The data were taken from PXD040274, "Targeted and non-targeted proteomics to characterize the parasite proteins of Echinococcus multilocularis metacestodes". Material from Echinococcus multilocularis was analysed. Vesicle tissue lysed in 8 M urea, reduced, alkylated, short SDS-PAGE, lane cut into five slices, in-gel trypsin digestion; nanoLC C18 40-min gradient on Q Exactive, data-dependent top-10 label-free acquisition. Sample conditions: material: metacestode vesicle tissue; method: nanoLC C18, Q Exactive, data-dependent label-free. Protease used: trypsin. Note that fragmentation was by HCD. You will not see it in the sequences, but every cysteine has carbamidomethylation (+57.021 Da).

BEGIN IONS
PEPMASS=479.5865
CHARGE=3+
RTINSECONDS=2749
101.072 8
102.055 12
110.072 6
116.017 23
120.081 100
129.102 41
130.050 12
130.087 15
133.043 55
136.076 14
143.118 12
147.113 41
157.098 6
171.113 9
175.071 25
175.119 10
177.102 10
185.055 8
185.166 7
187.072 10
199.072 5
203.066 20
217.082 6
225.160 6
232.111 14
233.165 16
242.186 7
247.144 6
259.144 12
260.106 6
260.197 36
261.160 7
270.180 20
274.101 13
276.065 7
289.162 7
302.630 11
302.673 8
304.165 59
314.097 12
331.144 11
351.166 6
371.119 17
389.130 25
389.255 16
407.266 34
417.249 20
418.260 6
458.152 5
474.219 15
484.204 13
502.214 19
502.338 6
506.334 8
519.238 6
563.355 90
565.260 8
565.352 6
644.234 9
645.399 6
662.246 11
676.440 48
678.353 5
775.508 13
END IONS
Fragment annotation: 102.055 imm(E), 120.081 imm(F), 129.102 y1-H2O, 130.087 y1-NH3, 133.043 imm(C(cam)), 143.118 int(GL-CO), 147.113 y1, 157.098 int(GV), 171.113 int(GL), 175.071 a2, 185.055 b2-H2O, 187.072 int(EG), 199.072 int(SE-H2O), 203.066 b2, 217.082 int(SE), 232.111 int(CV-CO), 233.165 int(FL-CO), 242.186 y2-H2O, 247.144 int(VF), 260.106 int(CV), 260.197 y2, 261.160 int(FL), 270.180 int(VIG), 274.101 int(SEG), 304.165 int(GVF), 314.097 b3-H2O, 331.144 int(GLC), 371.119 b4-H2O, 389.130 b4, 389.255 y3-H2O, 407.266 y3, 417.249 int(IGVF), 474.219 a5, 484.204 b5-H2O, 502.214 b5, 506.334 y4, 563.355 y5, 644.234 b6-H2O, 662.246 b6, 676.440 y6, 775.508 y7
Proposed peptide: DSEGLCVIGVFLK
Estimated confidence: confident
Next best: none
PTMs: only the fixed ones; Formula: C64H105N15O20S; Calculated monoisotopic mass: 1435.7381 Da; Intensity explained: 82%; Protein: Carbonic anhydrase (EmuJ_000535400, A0A068Y7B2); Residues: 140-152; Neutral mass: 1435.738 Da